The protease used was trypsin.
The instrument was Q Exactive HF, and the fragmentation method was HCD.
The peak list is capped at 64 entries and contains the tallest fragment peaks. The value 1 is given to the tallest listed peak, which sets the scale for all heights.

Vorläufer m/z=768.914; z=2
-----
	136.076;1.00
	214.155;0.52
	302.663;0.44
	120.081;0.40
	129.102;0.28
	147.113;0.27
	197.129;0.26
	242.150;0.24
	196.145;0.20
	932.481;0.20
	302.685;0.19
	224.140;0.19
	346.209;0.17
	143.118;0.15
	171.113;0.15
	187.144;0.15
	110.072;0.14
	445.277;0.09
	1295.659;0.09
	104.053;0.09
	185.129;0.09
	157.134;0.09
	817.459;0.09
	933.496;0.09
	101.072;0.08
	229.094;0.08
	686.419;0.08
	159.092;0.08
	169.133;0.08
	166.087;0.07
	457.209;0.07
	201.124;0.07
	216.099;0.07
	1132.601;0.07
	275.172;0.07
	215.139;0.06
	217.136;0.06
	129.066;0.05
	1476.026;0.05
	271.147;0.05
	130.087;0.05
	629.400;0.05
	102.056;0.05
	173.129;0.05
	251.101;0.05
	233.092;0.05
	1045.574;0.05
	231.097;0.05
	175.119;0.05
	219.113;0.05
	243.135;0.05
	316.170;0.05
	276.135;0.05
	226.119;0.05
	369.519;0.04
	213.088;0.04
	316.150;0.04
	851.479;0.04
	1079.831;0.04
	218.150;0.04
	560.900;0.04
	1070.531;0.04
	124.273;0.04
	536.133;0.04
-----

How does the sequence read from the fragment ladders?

The precursor ion at m/z 768.914 carries charge 2+, so its neutral mass is 1535.813 Da.

y series, C-terminal end first, starting from the mass of water plus a proton (19.018):
y1 147.113: +128.095 = K
y2 218.150: +71.037 = A
y3 275.172: +57.022 = G
y4 346.209: +71.037 = A
y5 445.277: +99.068 = V
y7 629.400: +184.123 = a gap that fits A + L/I (order open)
y8 686.419: +57.019 = G
y9 817.459: +131.040 = M
y10 932.481: +115.022 = D
y11 1045.574: +113.093 = L/I
y12 1132.601: +87.027 = S
y13 1295.659: +163.058 = Y
Remainder from the last y ion to MH+: 241.16 = a gap that fits K + L/I, or L/I + Q (order open)

These steps get as far as <241.16>YSLDMG<184.123>VAGAK, leaving the gaps open. L stands for leucine or isoleucine, which have the same mass.

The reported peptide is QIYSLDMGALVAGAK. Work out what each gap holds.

241.16 = QI (calculated 241.143)
184.123 = AL (calculated 184.121)
Whole peptide: calculated 1535.802 Da, measured 1535.813.

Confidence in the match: secure, 99%
Fragment ions: 101.072 a1, 104.053 imm(M), 129.066 int(GA), 129.102 y1-18, 130.087 y1-17, 136.076 imm(Y), 143.118 int(VA-28), 147.113 y1, 157.134 int(AL-28), 171.113 int(VA), 185.129 int(AL), 201.124 y2-17, 214.155 a2, 218.150 y2, 224.140 b2-18, 233.092 int(YS-18), 242.150 b2, 251.101 int(YS), 275.172 y3, 316.150 int(SLD), 346.209 y4, 445.277 y5, 629.400 y7, 686.419 y8, 817.459 y9, 932.481 y10, 1045.574 y11, 1132.601 y12, 1295.659 y13